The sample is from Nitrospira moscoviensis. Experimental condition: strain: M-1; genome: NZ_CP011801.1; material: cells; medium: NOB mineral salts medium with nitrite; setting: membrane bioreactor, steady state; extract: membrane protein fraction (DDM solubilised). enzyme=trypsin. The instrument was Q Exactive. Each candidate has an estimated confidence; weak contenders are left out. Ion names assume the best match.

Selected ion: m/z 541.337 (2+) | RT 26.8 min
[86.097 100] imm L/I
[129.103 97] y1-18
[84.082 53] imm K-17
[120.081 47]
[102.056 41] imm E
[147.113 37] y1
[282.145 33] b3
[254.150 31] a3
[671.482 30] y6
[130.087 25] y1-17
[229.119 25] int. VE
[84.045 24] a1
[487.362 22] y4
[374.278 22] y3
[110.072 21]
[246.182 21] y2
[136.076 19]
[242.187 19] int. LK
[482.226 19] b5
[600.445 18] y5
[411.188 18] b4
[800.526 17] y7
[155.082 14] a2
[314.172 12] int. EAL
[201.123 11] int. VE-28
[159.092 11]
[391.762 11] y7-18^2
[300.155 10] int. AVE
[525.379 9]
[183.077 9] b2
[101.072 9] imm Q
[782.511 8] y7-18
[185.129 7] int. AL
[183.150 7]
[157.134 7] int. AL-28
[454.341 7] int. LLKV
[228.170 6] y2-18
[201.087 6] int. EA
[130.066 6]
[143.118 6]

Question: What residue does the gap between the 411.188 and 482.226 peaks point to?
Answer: Here the gap is 71.038, a match for alanine (A) with its residue mass of 71.037.

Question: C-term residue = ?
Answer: K, that is, lysine.

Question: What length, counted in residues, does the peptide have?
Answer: Its length is 10 residues.

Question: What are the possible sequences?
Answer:
#1 (pyro)-QAVEALLKVK (99%)

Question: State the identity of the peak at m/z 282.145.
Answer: The identity of the m/z 282.145 peak is b3: the first 3 residues (QAV), charge 1+.

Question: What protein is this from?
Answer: Large ribosomal subunit protein uL23 (rplW, A0A0K2G9I7), residues 43 to 52.

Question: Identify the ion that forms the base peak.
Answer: The peak at m/z 86.097 is the ion imm L/I, which here means the immonium ion of leucine or isoleucine.